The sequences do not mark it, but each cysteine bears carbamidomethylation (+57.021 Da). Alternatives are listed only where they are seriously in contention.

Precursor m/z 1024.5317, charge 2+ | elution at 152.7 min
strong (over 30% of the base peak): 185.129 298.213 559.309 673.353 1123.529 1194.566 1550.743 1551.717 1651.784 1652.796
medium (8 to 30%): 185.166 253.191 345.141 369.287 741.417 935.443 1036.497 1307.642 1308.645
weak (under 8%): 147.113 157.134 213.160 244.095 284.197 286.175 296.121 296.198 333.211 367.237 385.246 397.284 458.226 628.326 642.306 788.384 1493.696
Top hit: no reliable match

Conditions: Enzyme used for proteolysis: trypsin. Analysis was carried out on Q Exactive.